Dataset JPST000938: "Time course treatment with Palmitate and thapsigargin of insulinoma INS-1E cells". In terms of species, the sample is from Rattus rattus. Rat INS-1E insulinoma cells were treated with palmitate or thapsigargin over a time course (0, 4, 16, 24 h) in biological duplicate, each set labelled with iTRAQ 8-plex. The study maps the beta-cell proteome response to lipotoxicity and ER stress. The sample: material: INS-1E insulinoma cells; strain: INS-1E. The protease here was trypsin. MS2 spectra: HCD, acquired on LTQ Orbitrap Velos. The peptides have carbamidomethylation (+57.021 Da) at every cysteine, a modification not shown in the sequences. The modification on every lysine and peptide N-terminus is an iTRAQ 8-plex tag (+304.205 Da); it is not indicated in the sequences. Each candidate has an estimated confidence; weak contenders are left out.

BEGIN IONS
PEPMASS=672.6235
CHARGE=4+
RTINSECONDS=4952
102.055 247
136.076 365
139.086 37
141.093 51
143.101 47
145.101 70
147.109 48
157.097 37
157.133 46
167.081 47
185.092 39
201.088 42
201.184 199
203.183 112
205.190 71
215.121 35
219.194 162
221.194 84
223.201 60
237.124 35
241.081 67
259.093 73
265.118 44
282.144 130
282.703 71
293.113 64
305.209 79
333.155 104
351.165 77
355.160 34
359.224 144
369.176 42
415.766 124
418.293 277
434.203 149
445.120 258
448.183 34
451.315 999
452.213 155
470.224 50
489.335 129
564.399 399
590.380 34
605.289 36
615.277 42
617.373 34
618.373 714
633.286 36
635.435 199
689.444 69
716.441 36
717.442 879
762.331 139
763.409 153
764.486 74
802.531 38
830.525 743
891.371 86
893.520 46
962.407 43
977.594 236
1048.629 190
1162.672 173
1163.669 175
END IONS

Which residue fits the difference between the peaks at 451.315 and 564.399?
The gap equals 113.084 and corresponds to leucine or isoleucine (L/I), which has a residue mass of 113.084.

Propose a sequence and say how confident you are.
IAEVLFANPPSSTYEEALK
Reliability: confident
Competing matches: none found

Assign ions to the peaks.
451.315 y1 | 564.399 y2 | 282.703 y2++ | 635.435 y3 | 893.520 y5 | 763.409 y11++ | 418.293 b1 | 489.335 b2 | 618.373 b3 | 717.442 b4 | 830.525 b5 | 977.594 b6 | 1048.629 b7 | 1162.672 b8 | 590.380 a3 | 689.444 a4 | 802.531 a5 | 157.097 int. PS-CO | 167.081 int. PS-H2O | 185.092 int. PS | 201.088 int. AE | 237.124 int. TY-CO | 241.081 int. EE-H2O | 259.093 int. EE | 265.118 int. TY | 282.144 int. PPS | 293.113 int. YE | 333.155 int. FAN | 369.176 int. PPSS | 470.224 int. PPSST | 633.286 int. PPSSTY | 102.055 immonium E | 136.076 immonium Y | 305.209 whole tag | 1163.669 b8 13C

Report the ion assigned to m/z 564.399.
At m/z 564.399: y2, corresponding to the last 2 residues (LK), charge 1+.

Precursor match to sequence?
Theory gives m/z 672.6243; the error is then -1.1 ppm.